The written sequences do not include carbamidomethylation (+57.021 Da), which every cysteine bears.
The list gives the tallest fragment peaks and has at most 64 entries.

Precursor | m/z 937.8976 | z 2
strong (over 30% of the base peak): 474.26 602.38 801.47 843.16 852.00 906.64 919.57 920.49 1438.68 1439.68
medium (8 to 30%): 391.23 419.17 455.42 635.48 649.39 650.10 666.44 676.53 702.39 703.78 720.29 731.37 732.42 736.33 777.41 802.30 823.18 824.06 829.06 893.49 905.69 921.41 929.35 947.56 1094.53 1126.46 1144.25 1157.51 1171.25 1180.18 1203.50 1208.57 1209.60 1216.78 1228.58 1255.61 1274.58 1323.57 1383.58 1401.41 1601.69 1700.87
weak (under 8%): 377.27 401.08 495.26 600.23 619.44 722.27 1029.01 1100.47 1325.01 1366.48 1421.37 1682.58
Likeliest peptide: TATYN(deam)DNM(ox)SEEQWLR 75%; else TATYNDN(deam)M(ox)SEEQWLR 20%
These differ only in where the modification sits.
Protein: Transcription regulatory protein SNF2 (SNF2, P22082)
Location: 1356-1370
Measured neutral mass: 1873.781 Da
Ion assignments (first sequence): 852.00: y13++, 1438.68: y11+, 602.38: y4+, 474.26: y3+, 801.47: y12++, 1439.68: y11+ isotope, 1208.57: y9+, 720.29: y11++, 947.56: y7+, 731.37: y5+, 419.17: b4-H2O+, 1209.60: y9+ isotope, 1323.57: y10+, 1126.46: b10-H2O+, 1383.58: b12-H2O+, 649.39: b6-H2O+, 1401.41: b12+, 1094.53: y8+, 1601.69: y12+, 1682.58: b14-H2O+

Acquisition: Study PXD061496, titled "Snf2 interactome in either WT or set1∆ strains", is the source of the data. Material from Saccharomyces cerevisiae was analysed. Sample conditions: material: Snf2-GFP affinity purification; extract: GFP nanobody pull-down, in-gel trypsin digest. Enzyme used for proteolysis: trypsin. Acquired on Orbitrap Fusion. Fragment tolerance: 0.5 m/z.